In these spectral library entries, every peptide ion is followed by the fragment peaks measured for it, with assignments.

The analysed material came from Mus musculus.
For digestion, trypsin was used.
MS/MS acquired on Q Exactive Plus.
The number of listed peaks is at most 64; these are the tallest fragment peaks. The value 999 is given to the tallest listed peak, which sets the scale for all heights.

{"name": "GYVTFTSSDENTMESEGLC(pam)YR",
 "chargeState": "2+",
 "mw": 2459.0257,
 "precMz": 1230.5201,
 "productMz": [175.119, 193.097, 201.123, 221.092, 221.126, 249.124, 320.160, 323.135, 332.159, 338.181, 350.171, 403.191, 404.200, 421.209, 423.205, 437.211, 451.198, 512.230, 523.258, 533.186, 550.264, 551.258, 552.246, 625.307, 670.318, 682.332, 740.880, 779.367, 811.375, 878.434, 898.407, 1027.453, 1106.063, 1136.031, 1158.487, 1159.497, 1259.534, 1261.558, 1333.672, 1356.559, 1373.573, 1374.581, 1420.650, 1480.736, 1485.616, 1502.615, 1503.610, 1504.632, 1617.663, 1618.667, 1687.645, 1704.688, 1705.682, 1706.664, 1774.722, 1791.708, 1792.717, 1875.729, 1892.785, 1893.761, 2022.816, 2039.850, 2040.815, 2141.895],
 "i": [181, 411, 186, 518, 106, 247, 299, 77, 68, 207, 63, 271, 58, 331, 69, 73, 73, 525, 54, 51, 59, 152, 59, 133, 47, 536, 208, 54, 147, 74, 597, 347, 273, 58, 293, 363, 336, 76, 53, 69, 237, 412, 249, 261, 75, 285, 330, 155, 160, 365, 70, 285, 518, 314, 66, 470, 999, 129, 379, 901, 52, 63, 321, 143],
 "assignment": ["y(1)", "a(2)", "internal VT", "b(2)", "internal TF-28", "internal TF", "b(3)", "", "internal TFT-18", "y(2)", "internal TFT", "b(4)-18", "", "b(4)", "", "", "internal LC(pam)Y", "y(3)", "", "", "b(5)-18", "", "", "y(4)", "", "y(5)", "", "", "y(6)", "", "y(7)", "y(8)", "", "", "y(9)", "y(9) isotope", "y(10)", "", "", "y(11)-17", "y(11)", "", "", "", "y(12)-17", "y(12)", "y(12) isotope", "", "y(13)", "", "y(14)-17", "y(14)", "y(14) isotope", "", "", "y(15)", "y(15) isotope", "y(16)-17", "y(16)", "", "y(17)-17", "y(17)", "", ""]}
Confidence: probable

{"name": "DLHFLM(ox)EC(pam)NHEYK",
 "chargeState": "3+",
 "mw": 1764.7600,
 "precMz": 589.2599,
 "productMz": [129.102, 130.086, 136.075, 142.123, 147.112, 159.091, 167.081, 169.133, 170.060, 175.119, 187.144, 190.053, 201.123, 204.133, 215.138, 233.165, 251.149, 257.139, 261.159, 267.109, 272.173, 275.170, 285.134, 288.204, 310.176, 345.173, 348.167, 359.158, 366.176, 373.156, 383.206, 415.702, 421.209, 429.699, 473.723, 491.889, 513.234, 513.556, 536.240, 538.722, 545.283, 554.291, 561.311, 571.308, 572.295, 576.277, 582.743, 595.267, 614.746, 622.331, 626.322, 647.279, 664.309, 668.801, 713.395, 714.409, 777.390, 780.443, 864.368, 899.475, 918.478, 963.468, 993.416, 1076.443],
 "i": [752, 423, 364, 81, 582, 999, 170, 84, 73, 545, 229, 72, 662, 98, 184, 466, 215, 189, 161, 163, 218, 71, 246, 89, 429, 166, 94, 314, 502, 501, 182, 70, 166, 168, 186, 265, 318, 96, 179, 81, 96, 92, 247, 568, 268, 96, 69, 86, 73, 75, 98, 194, 378, 73, 179, 77, 475, 74, 86, 170, 84, 208, 179, 186],
 "assignment": ["y(1)-18", "y(1)-17", "imm. Y", "", "y(1)", "", "", "", "", "", "", "", "a(2)", "", "", "", "", "", "", "", "", "", "", "", "y(2)", "", "b(3)-18", "", "b(3)", "", "", "", "y(3)-18", "", "", "", "", "", "", "b(8)^2", "", "", "", "", "", "y(4)", "", "", "", "", "b(5)", "", "", "", "", "", "", "", "y(6)", "", "", "", "y(7)", "b(8)"]}
Confidence: probable

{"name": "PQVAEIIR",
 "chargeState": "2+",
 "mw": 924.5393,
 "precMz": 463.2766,
 "productMz": [66.663, 70.066, 72.081, 74.060, 84.045, 84.081, 86.092, 86.097, 87.056, 91.058, 100.106, 100.112, 101.071, 102.055, 104.053, 110.071, 112.087, 115.087, 120.081, 127.086, 129.102, 130.086, 136.075, 147.112, 157.133, 159.076, 163.050, 175.089, 175.118, 183.112, 187.071, 198.123, 199.179, 201.086, 201.123, 215.138, 219.149, 226.118, 265.117, 288.200, 300.155, 325.185, 342.015, 349.694, 359.027, 360.028, 361.025, 395.698, 401.287, 405.745, 413.237, 425.714, 430.088, 431.716, 440.719, 454.767, 530.328, 601.365, 634.366, 663.285, 700.432, 740.327, 811.461, 828.491],
 "i": [60, 999, 130, 16, 58, 102, 14, 335, 17, 30, 16, 461, 41, 51, 13, 60, 18, 196, 145, 61, 88, 59, 168, 61, 52, 14, 29, 17, 140, 16, 16, 105, 18, 17, 35, 17, 19, 377, 35, 18, 16, 61, 17, 18, 42, 136, 18, 60, 72, 63, 14, 66, 76, 16, 14, 61, 55, 230, 59, 14, 396, 14, 69, 162],
 "assignment": ["", "imm. P", "imm. V", "", "imm. E-18", "", "", "imm. L/I", "", "", "", "", "imm. Q", "imm. E", "", "", "imm. R-17", "", "", "", "", "", "", "", "", "", "", "", "y(1)", "", "", "a(2)", "", "internal AE", "", "", "", "b(2)", "", "y(2)", "internal VAE", "b(3)", "", "", "", "", "", "", "y(3)", "y(7)-18^2", "internal VAEI", "", "", "", "", "prec-17^2", "y(4)", "y(5)", "", "", "y(6)", "", "y(7)-17", "y(7)"]}
Confidence: secure

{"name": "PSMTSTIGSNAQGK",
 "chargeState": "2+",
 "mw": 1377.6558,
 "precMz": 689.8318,
 "productMz": [101.071, 102.055, 104.053, 128.082, 129.102, 130.086, 147.112, 157.097, 167.081, 175.118, 183.076, 185.091, 201.086, 204.134, 215.084, 215.138, 217.080, 228.133, 231.096, 233.095, 243.079, 246.181, 261.090, 261.125, 298.122, 303.213, 315.167, 316.130, 330.136, 332.192, 372.122, 403.229, 417.173, 432.254, 433.209, 443.158, 457.152, 495.748, 517.266, 546.286, 547.284, 550.767, 569.229, 572.198, 604.304, 661.324, 676.321, 680.820, 702.334, 774.412, 789.407, 790.398, 875.451, 909.425, 918.448, 962.498, 963.479, 989.483, 990.474, 1063.552, 1064.541, 1118.523, 1194.588, 1281.595],
 "i": [151, 570, 370, 756, 616, 139, 310, 460, 669, 288, 89, 999, 350, 129, 298, 128, 82, 87, 108, 723, 539, 94, 327, 94, 371, 160, 99, 160, 83, 100, 501, 109, 97, 590, 108, 151, 82, 96, 82, 101, 353, 91, 84, 97, 213, 985, 577, 134, 125, 368, 760, 120, 306, 84, 497, 462, 236, 577, 118, 193, 129, 298, 112, 104],
 "assignment": ["imm. Q", "", "imm. M", "", "y(1)-18", "y(1)-17", "y(1)", "a(2)", "b(2)-18", "", "", "b(2)", "", "y(2)", "", "", "", "", "", "", "", "", "", "", "b(3)-18", "", "y(3)-17", "b(3)", "", "y(3)", "", "y(4)", "b(4)", "", "", "", "", "", "y(5)", "", "", "", "", "", "y(6)", "y(7)", "", "prec-18^2", "", "y(8)", "", "", "y(9)", "", "", "y(10)", "", "", "", "y(11)", "", "", "y(12)", "y(13)"]}
Confidence: probable

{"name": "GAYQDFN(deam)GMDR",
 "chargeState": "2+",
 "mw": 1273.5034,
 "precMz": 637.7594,
 "productMz": [91.055, 101.071, 102.055, 104.053, 120.081, 129.066, 129.102, 130.087, 136.075, 147.112, 169.133, 173.128, 175.119, 175.133, 181.097, 183.112, 199.107, 201.123, 227.102, 229.117, 244.091, 247.107, 272.170, 275.102, 290.147, 292.128, 321.159, 330.165, 343.125, 353.156, 407.155, 422.213, 422.716, 472.175, 474.191, 478.206, 483.191, 502.297, 593.234, 617.325, 618.326, 632.325, 740.302, 744.355, 747.364, 807.332, 843.419, 844.420, 855.326, 856.313, 857.441, 938.362, 939.366, 943.493, 944.491, 965.371, 966.363, 983.388, 1054.517, 1055.514, 1071.528, 1072.533, 1073.533, 1146.443],
 "i": [20, 191, 22, 18, 84, 27, 112, 22, 999, 23, 21, 836, 245, 19, 167, 74, 19, 553, 24, 41, 87, 23, 96, 20, 38, 187, 23, 327, 48, 41, 43, 82, 127, 21, 17, 373, 75, 83, 192, 25, 41, 17, 243, 21, 17, 18, 313, 686, 490, 99, 52, 19, 27, 89, 96, 21, 194, 186, 18, 55, 48, 154, 192, 24],
 "assignment": ["", "a(2)", "", "imm. M", "imm. F", "b(2)", "", "", "imm. Y", "", "", "", "y(1)", "", "", "", "", "", "", "", "internal QD", "", "", "", "y(2)", "b(3)", "", "", "", "", "internal YQD", "", "", "", "", "y(4)", "y(8)-18^2", "", "y(5)", "", "", "", "y(6)", "", "", "", "", "", "y(7)", "", "", "", "", "", "", "y(8)-18", "y(8)-17", "y(8)", "", "", "", "", "", "y(9)"]}
Confidence: secure